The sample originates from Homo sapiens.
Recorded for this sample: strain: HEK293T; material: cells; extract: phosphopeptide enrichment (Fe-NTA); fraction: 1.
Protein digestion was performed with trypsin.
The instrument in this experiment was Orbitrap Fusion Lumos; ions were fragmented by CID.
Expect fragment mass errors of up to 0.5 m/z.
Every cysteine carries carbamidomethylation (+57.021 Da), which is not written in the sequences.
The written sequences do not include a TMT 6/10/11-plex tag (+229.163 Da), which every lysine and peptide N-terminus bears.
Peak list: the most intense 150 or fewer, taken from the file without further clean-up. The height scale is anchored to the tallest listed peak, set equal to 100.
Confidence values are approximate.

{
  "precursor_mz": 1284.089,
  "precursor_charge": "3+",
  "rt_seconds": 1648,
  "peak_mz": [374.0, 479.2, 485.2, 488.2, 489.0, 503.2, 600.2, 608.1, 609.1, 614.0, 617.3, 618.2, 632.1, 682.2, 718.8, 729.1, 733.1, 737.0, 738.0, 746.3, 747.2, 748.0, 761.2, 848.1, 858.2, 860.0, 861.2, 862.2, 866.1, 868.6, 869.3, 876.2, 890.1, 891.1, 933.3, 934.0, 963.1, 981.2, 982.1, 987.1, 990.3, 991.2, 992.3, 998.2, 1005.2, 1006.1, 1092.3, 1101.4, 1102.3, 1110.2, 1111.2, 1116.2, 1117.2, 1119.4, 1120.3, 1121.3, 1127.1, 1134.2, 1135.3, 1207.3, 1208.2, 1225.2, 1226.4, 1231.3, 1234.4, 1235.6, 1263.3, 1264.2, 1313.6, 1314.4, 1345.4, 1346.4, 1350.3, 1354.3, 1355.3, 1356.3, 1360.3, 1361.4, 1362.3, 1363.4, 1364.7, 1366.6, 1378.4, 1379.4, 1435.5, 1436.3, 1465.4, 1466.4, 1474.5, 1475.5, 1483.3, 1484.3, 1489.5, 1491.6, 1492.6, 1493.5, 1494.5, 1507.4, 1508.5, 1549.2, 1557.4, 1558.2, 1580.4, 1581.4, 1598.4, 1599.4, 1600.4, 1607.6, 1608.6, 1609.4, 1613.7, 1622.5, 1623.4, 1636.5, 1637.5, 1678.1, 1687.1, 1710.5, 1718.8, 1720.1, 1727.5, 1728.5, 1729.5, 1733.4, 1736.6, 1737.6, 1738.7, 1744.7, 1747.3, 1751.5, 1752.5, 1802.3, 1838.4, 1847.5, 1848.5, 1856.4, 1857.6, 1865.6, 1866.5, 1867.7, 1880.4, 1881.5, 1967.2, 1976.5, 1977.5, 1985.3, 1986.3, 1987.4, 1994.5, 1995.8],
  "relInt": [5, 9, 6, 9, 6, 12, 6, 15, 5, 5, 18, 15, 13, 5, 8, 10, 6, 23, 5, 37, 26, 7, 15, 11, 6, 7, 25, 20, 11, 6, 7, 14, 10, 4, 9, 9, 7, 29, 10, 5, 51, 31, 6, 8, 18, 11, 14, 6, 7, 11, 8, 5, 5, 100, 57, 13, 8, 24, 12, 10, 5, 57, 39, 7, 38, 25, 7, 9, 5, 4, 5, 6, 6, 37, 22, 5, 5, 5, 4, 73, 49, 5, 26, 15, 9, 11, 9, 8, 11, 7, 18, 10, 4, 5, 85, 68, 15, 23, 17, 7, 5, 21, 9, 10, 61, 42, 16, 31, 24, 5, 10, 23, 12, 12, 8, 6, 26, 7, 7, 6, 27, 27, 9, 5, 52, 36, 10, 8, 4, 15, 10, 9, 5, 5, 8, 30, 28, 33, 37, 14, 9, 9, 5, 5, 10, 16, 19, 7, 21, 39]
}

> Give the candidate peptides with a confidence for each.
EEEEDEEDEEDEEEEEDEEDEDEEEDDDD - near certain

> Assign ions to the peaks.
y4 = 479.2, y5 +E = 608.1, y6 +E = 737.0, y7 +E = 866.1, y8 +D = 981.2, y9 +E = 1110.2, y10 +D = 1225.2, y11 +E = 1354.3, y12 +E = 1483.3, y13 +D = 1598.4, y14 +E = 1727.5, y15 +E = 1856.4, b2 +EE = 488.2, b3 +E = 617.3, b4 +E = 746.3, b5 +D = 861.2, b6 +E = 990.3, b7 +E = 1119.4, b8 +D = 1234.4, b9 +E = 1363.4, b10 +E = 1492.6, b11 +D = 1607.6, b12 +E = 1736.6, b13 +E = 1865.6, b16^2 +EEE = 1127.1, b19^2 +DEE = 1313.6, b21^2 +DE = 1435.5, b23^2 +DE = 1557.4, y8-18 = 963.1, y9-18 = 1092.3, y10-18 = 1207.3, y12-18 = 1465.4, b7-18 = 1101.4, b9-18 = 1345.4, b10-18 = 1474.5, b13-18 = 1847.5, y5+i = 609.1, y6+i = 738.0, y8+i = 982.1, b6+i = 991.2, y9+i = 1111.2, b7+i = 1120.3, y10-18+i = 1208.2, y10+i = 1226.4, y11+i = 1355.3, y12-18+i = 1466.4, b10-18+i = 1475.5, y12+i = 1484.3, b10+i = 1493.5, y13+i = 1599.4, b11+i = 1608.6, y14+i = 1728.5, b12+i = 1737.6, b13+i = 1866.5